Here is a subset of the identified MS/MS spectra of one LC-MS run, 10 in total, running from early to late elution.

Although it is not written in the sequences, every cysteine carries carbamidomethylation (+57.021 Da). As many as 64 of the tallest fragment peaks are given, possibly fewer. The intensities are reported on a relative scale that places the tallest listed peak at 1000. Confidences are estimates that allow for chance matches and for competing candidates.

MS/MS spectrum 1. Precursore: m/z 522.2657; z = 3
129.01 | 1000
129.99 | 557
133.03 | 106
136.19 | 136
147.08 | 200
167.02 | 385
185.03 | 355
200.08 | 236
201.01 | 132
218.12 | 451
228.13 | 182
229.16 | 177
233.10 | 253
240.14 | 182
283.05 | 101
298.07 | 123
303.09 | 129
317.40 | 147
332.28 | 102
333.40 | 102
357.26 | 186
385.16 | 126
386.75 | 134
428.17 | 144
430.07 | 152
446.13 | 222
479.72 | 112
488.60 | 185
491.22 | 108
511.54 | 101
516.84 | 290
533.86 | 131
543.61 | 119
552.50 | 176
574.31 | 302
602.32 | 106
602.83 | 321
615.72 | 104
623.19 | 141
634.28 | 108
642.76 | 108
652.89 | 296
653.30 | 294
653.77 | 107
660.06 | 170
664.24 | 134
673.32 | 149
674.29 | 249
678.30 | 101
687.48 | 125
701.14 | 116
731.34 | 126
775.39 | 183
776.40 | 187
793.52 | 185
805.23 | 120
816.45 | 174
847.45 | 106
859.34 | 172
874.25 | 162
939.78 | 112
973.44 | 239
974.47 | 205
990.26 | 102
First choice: EMTCRDVVKEVAK
Posterior probability: 99%
Mods: only the fixed ones
Bonds covered: 8 of 12
Protein match: Proteasome subunit alpha type-3 (Psma3, O70435)
Precursor neutral mass: 1563.775 Da
Peak assignments: 147.08 y1; 218.12 y2; 574.31 y5; 673.32 y6; 386.75 y7^2; 602.32 y10^2; 652.89 y11^2; 678.30 b5; 674.29 b11^2; 129.01 y1-18; 200.08 y2-18; 973.44 b8-18; 233.10 a2

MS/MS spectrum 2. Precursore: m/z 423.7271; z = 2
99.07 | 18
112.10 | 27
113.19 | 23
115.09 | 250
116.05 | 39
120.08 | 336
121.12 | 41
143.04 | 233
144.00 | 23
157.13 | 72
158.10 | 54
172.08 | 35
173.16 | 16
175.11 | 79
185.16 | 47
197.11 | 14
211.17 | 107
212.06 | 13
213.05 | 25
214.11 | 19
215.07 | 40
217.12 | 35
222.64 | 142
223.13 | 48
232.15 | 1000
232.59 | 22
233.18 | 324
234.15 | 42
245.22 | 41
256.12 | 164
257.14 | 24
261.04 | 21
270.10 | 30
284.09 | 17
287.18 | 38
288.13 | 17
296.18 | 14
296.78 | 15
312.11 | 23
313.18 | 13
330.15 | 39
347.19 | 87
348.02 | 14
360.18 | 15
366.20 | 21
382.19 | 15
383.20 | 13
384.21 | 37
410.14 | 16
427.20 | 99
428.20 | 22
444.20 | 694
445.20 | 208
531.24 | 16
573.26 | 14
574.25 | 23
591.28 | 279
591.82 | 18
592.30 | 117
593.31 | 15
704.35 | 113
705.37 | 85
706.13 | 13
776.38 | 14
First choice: AALFPDGR
Posterior probability: 99%
Mods: none
Bonds covered: 6 of 7
Protein match: Pulmonary surfactant-associated protein D (Sftpd, P50404)
Precursor neutral mass: 845.440 Da
Peak assignments: 175.11 y1; 232.15 y2; 347.19 y3; 444.20 y4; 222.64 y4^2; 591.28 y5; 704.35 y6; 143.04 b2; 256.12 b3; 157.13 y1-18; 215.07 y2-17; 330.15 y3-17; 427.20 y4-17; 574.25 y5-17; 115.09 a2; 120.08 imm(F); 428.20 y4-17 iso1; 445.20 y4 iso1

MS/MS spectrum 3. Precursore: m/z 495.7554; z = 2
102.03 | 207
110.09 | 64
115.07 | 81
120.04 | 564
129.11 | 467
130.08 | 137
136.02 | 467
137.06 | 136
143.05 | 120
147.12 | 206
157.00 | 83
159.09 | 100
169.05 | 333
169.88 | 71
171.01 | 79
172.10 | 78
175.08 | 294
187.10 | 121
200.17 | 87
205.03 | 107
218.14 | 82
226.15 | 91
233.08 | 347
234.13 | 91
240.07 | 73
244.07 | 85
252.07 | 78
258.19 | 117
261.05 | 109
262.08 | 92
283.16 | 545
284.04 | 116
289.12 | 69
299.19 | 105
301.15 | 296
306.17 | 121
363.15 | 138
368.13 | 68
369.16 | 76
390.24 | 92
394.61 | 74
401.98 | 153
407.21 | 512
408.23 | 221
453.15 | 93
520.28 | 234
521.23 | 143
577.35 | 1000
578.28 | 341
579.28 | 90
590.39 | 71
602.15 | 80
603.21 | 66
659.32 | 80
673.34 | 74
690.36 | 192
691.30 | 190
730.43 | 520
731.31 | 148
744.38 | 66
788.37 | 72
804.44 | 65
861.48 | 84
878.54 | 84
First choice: EGNLGITMR
Posterior probability: 99%
Mods: none
Bonds covered: 8 of 8
Protein match: Olfactomedin-4 (Olfm4, Q3UZZ4)
Precursor neutral mass: 989.496 Da
Peak assignments: 175.08 y1; 306.17 y2; 407.21 y3; 520.28 y4; 577.35 y5; 690.36 y6; 804.44 y7; 861.48 y8; 187.10 b2; 301.15 b3; 673.34 y6-17; 169.05 b2-18; 283.16 b3-18; 453.15 b5-18; 102.03 a1; 159.09 a2; 788.37 a8; 578.28 y5 iso1

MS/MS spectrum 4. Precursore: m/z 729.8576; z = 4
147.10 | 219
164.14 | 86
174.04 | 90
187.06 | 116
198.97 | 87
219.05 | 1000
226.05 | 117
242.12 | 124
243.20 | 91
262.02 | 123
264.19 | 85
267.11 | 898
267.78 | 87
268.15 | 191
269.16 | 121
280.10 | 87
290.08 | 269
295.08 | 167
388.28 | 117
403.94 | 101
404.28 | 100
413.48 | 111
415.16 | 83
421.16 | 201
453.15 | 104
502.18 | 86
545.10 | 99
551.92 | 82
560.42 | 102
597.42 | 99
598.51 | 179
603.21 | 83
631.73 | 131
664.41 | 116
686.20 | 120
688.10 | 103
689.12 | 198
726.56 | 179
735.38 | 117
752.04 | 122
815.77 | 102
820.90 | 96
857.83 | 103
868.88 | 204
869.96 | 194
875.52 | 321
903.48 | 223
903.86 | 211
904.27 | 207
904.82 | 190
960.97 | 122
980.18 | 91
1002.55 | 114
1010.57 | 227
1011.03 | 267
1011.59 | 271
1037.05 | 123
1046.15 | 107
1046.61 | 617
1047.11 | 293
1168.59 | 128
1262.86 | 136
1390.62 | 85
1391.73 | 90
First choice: YMCENQATISSKLQTCCDKPLLKK
Posterior probability: 99%
Mods: only the fixed ones
Bonds covered: 10 of 23
Protein match: Albumin (Alb, P07724)
Precursor neutral mass: 2915.401 Da
Peak assignments: 147.10 y1; 388.28 y3; 598.51 y5; 726.56 y6; 1390.62 y11; 502.18 y12^3; 903.48 y15^2; 1010.57 y17^2; 1046.15 y18^2; 295.08 b2; 267.11 a2; 1391.73 y11 iso1

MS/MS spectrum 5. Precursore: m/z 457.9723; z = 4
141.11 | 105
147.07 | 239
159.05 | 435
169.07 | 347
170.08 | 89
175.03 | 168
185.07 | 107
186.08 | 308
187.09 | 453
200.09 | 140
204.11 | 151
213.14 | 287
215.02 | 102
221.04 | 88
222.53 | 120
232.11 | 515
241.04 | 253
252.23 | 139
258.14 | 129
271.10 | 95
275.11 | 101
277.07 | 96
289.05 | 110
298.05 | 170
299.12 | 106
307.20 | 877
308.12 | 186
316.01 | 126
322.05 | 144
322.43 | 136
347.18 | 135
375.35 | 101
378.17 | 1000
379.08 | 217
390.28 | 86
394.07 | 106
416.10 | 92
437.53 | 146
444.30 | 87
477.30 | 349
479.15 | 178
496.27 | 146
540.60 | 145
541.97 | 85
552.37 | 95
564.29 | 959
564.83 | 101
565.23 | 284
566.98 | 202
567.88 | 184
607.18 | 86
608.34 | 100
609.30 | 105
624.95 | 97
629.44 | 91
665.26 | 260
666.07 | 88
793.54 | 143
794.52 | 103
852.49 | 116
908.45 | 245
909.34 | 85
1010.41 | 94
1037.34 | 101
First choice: ANLMHNLGGEEVSVACK
Posterior probability: 99%
Mods: only the fixed ones
Bonds covered: 7 of 16
Protein match: Alpha-2-HS-glycoprotein (Ahsg, P29699)
Precursor neutral mass: 1827.860 Da
Peak assignments: 147.07 y1; 307.20 y2; 378.17 y3; 477.30 y4; 564.29 y5; 186.08 b2; 908.45 b9; 169.07 b2-17; 271.10 a3; 379.08 y3 iso1; 909.34 b9 iso1

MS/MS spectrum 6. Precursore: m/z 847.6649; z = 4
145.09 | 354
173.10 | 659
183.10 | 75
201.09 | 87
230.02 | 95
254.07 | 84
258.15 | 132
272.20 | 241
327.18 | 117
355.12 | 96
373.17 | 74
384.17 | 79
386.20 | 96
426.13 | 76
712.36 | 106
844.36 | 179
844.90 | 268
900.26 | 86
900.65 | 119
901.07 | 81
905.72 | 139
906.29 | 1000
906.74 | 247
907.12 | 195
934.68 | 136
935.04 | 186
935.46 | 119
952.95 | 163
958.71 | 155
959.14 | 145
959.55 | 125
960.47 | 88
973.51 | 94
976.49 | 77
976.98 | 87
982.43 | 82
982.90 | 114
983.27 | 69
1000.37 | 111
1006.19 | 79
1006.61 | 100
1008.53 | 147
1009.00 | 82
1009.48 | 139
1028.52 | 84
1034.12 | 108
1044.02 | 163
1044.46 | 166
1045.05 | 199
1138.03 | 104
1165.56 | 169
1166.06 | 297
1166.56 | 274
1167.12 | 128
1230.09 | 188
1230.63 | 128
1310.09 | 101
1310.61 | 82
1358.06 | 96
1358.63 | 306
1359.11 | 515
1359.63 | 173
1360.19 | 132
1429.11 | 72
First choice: TAVTAAGTPCQGWAAQEPHRHSIFTPQTNPR
Posterior probability: 99%
Mods: only the fixed ones
Bonds covered: 11 of 30
Protein match: Plasminogen (Plg, P20918)
Precursor neutral mass: 3386.630 Da
Peak assignments: 386.20 y3; 712.36 y6; 1008.53 y17^2; 1044.46 y18^2; 1166.06 y20^2; 1230.09 y21^2; 1310.09 y22^2; 1358.63 y23^2; 982.43 y26^3; 1006.19 y27^3; 173.10 b2; 373.17 b4; 426.13 b5-18; 145.09 a2; 254.07 b3-18 or y2-18; 272.20 y2 or b3

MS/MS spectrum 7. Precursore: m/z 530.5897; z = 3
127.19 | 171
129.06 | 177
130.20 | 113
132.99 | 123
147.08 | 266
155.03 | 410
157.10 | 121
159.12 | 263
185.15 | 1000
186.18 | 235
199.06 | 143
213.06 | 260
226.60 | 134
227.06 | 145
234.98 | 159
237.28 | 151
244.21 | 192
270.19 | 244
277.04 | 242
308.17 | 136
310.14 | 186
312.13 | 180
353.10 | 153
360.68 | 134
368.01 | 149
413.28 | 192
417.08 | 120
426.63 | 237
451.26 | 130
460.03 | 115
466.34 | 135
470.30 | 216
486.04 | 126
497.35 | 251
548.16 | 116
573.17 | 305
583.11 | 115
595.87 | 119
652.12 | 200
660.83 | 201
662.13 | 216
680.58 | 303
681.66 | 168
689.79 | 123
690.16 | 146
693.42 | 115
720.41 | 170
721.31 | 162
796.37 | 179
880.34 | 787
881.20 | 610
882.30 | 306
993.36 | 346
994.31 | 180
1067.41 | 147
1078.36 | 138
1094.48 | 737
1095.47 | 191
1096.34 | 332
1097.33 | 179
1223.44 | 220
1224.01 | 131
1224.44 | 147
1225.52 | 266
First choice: LVGPETLCFCTHR
Posterior probability: 99%
Mods: only the fixed ones
Bonds covered: 10 of 12
Protein match: Protein FAM221A (Fam221a, Q8C790)
Precursor neutral mass: 1588.747 Da
Peak assignments: 312.13 y2; 413.28 y3; 573.17 y4; 720.41 y5; 360.68 y5^2; 880.34 y6; 993.36 y7; 497.35 y7^2; 1094.48 y8; 1223.44 y9; 660.83 y10^2; 689.79 y11^2; 213.06 b2; 270.19 b3; 157.10 y1-18; 426.63 b8-18^2; 185.15 a2; 994.31 y7 iso1; 1095.47 y8 iso1

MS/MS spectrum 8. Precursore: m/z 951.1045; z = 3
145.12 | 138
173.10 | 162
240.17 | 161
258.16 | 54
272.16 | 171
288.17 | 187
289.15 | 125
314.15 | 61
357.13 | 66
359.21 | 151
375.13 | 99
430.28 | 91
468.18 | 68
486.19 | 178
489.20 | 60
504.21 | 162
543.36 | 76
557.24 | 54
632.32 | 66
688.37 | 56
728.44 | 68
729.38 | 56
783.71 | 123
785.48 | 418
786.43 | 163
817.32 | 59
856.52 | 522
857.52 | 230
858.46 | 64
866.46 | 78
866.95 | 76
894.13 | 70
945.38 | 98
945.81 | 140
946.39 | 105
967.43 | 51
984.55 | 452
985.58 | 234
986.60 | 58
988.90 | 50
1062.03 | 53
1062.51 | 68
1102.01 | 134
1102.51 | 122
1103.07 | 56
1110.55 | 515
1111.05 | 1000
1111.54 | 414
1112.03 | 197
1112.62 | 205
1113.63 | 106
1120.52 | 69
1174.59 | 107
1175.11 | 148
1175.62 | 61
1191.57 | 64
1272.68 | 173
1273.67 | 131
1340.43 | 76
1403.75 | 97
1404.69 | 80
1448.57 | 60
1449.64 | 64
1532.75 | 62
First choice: TADSEKPFEDAQEMCKQAGGQLASPR
Posterior probability: 99%
Mods: only the fixed ones
Bonds covered: 20 of 25
Protein match: Pulmonary surfactant-associated protein D (Sftpd, P50404)
Precursor neutral mass: 2850.292 Da
Peak assignments: 272.16 y2; 359.21 y3; 430.28 y4; 543.36 y5; 728.44 y7; 785.48 y8; 856.52 y9; 984.55 y10; 1112.62 y11; 1272.68 y12; 1403.75 y13; 1532.75 y14; 866.46 y16^2; 1062.03 y19^2; 1110.55 y20^2; 1174.59 y21^2; 783.71 y21^3; 1340.43 y24^2; 173.10 b2; 288.17 b3; 375.13 b4; 504.21 b5; 632.32 b6; 729.38 b7; 1120.52 b10; 1191.57 b11; 1448.57 b13; 967.43 y10-17; 357.13 b4-18; 486.19 b5-18; 1102.51 b10-18; 145.12 a2; 945.38 precursor-18^3; 786.43 y8 iso1; 857.52 y9 iso1; 985.58 y10 iso1; 1113.63 y11 iso1; 1273.67 y12 iso1; 1404.69 y13 iso1; 1449.64 b13 iso1

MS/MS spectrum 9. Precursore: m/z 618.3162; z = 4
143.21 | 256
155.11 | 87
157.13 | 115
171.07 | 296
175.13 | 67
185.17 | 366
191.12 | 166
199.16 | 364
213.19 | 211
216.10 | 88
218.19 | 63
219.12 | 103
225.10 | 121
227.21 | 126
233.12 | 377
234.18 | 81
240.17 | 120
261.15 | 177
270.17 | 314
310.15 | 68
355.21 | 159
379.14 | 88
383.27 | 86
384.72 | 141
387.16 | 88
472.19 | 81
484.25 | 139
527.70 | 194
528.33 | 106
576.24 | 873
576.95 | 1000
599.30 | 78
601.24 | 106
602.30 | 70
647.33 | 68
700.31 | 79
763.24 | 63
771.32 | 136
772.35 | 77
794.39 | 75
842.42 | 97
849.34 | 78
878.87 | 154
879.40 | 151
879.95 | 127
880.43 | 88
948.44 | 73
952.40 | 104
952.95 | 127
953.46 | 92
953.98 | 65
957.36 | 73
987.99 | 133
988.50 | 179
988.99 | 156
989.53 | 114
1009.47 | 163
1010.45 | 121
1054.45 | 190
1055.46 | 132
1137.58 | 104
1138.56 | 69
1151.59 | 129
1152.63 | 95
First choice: GLVLIAFSQYLQKCSYDEHAK
Posterior probability: 99%
Mods: only the fixed ones
Bonds covered: 14 of 20
Protein match: Albumin (Alb, P07724)
Precursor neutral mass: 2469.236 Da
Peak assignments: 218.19 y2; 355.21 y3; 484.25 y4; 599.30 y5; 849.34 y7; 1009.47 y8; 1137.58 y9; 771.32 y12^2; 878.87 y14^2; 952.40 y15^2; 987.99 y16^2; 171.07 b2; 270.17 b3; 383.27 b4; 143.21 a2; 1010.45 y8 iso1; 1138.56 y9 iso1

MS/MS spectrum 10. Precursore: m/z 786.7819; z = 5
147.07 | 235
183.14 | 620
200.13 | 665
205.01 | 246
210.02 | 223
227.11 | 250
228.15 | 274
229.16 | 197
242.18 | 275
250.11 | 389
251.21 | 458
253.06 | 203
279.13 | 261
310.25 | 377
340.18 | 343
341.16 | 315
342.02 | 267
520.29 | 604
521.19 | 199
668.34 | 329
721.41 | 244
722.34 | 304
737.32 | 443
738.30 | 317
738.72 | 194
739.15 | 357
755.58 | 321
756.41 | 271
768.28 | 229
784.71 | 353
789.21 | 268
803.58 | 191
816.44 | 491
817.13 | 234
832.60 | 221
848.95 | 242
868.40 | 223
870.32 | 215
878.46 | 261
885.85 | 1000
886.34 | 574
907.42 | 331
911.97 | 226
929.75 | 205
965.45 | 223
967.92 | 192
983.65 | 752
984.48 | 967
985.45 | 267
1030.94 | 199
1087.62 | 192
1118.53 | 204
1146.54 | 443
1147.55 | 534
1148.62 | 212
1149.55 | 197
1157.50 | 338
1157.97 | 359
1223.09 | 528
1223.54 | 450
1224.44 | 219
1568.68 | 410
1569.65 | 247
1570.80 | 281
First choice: IPELSQSLDYIQVMTYDLHDPKDGYTGENSPLYK
Posterior probability: 90%
Mods: none
Bonds covered: 13 of 33
Protein match: Chitinase-like protein 3 (Chil3, O35744)
Precursor neutral mass: 3928.873 Da
Peak assignments: 147.07 y1; 310.25 y2; 520.29 y4; 721.41 y6; 907.42 y8; 1568.68 y14; 967.92 y17^2; 1157.50 y20^2; 340.18 b3; 227.11 b4^2; 668.34 b6; 868.40 b8; 1146.54 b10; 737.32 b7-18; 965.45 b9-18; 183.14 a2; 1118.53 a10; 521.19 y4 iso1; 1569.65 y14 iso1

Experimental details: Sample origin: Mus musculus. Enzyme used for proteolysis: trypsin. The fragment scans are low resolution (about ±0.5 m/z).